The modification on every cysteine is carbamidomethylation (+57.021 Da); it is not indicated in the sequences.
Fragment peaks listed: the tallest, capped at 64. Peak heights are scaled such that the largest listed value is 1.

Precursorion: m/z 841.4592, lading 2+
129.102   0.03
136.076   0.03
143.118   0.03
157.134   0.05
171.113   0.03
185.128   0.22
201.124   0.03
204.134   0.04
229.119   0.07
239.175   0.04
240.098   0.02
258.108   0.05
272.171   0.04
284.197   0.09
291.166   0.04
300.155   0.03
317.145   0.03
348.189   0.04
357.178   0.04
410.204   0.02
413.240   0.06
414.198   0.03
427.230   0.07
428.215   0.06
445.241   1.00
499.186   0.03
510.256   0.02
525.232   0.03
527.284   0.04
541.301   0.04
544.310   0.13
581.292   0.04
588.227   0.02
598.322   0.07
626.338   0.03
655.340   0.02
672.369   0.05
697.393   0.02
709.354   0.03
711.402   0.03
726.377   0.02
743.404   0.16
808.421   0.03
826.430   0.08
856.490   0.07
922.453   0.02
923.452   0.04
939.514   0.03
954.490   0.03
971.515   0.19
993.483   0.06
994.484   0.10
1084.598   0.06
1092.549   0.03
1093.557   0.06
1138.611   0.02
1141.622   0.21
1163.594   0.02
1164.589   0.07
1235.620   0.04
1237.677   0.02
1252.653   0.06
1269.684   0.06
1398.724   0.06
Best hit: IAVEQGIDIAQVPGSGK [confident]
Elemental formula: C73H124N20O25
Calculated mass: 1680.9046 Da
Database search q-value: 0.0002
Protein: Dihydrolipoyllysine-residue succinyltransferase component of 2-oxoglutarate dehydrogenase complex (odhB, A0ABX6EHD8)
Residues: 133-149
Neutral mass: 1680.904 Da
Residues the ladder does not order: I1-A2, G16-K17
Fragment annotation: 129.102 -> y1-H2O | 143.118 -> int(AV-CO) | 157.134 -> a2 | 171.113 -> int(AV) | 185.128 -> b2 | 201.124 -> int(VE-CO) | 204.134 -> y2 | 229.119 -> int(VE) | 240.098 -> int(EQ-H2O) | 258.108 -> int(EQ) | 284.197 -> b3 | 291.166 -> y3 | 300.155 -> int(AVE) | 348.189 -> y4 | 357.178 -> int(VEQ) | 413.240 -> b4 | 414.198 -> int(VEQG) | 427.230 -> y5-H2O | 428.215 -> y5-NH3 | 445.241 -> y5 | 527.284 -> y6-NH3 | 541.301 -> b5 | 544.310 -> y6 | 581.292 -> b6-NH3 | 598.322 -> b6 | 626.338 -> y13-H2O++ | 655.340 -> y7-NH3 | 672.369 -> y7 | 711.402 -> b7 | 726.377 -> y8-NH3 | 743.404 -> y8 | 808.421 -> b8-H2O | 826.430 -> b8 | 856.490 -> y9 | 939.514 -> b9 | 954.490 -> y10-NH3 | 971.515 -> y10 | 1084.598 -> y11 | 1138.611 -> b11 | 1141.622 -> y12 | 1237.677 -> b12 | 1252.653 -> y13-NH3 | 1269.684 -> y13 | 1398.724 -> y14

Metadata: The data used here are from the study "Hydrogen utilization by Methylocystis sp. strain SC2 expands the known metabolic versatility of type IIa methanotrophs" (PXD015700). The sample material stems from Methylocystis hydrogenophila. Protease used: trypsin. Instrument: Q Exactive.